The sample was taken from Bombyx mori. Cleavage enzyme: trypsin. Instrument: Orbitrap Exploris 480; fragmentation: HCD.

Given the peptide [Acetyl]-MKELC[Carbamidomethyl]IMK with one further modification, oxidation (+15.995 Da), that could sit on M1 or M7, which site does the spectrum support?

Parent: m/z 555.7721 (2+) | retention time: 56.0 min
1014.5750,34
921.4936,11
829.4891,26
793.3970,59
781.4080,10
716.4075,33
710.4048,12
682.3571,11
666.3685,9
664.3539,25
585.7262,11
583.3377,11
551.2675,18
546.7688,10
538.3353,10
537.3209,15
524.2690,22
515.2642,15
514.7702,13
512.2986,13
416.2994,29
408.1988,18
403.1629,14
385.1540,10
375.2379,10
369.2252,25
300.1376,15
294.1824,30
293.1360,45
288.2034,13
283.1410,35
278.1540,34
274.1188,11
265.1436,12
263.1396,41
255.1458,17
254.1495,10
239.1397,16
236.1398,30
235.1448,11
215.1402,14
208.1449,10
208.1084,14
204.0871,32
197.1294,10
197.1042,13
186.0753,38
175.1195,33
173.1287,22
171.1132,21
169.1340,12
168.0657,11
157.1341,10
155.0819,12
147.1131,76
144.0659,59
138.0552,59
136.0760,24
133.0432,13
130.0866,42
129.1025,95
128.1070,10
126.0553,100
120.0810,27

Checked against y_2 at 278.1540, y_5 at 664.3539 and y_6 at 793.3970: M1 fits, no fit for M7. Position of the modification: M1. Written out: [Acetyl]-M[Oxidation]KELC[Carbamidomethyl]IMK.

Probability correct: 90%
Identified fragments: 129.1025 is y_1-H2O; 147.1131 is y_1; 793.3970 is y_6; 130.0866 is y_1-NH3; 278.1540 is y_2; 664.3539 is y_5; 408.1988 is b_6-H2O(2+); 551.2675 is y_4; 300.1376 is b_2-H2O; 133.0432 is imm C(cam); 921.4936 is y_7; 546.7688 is p-H2O(2+); 254.1495 is b_2-CH4SO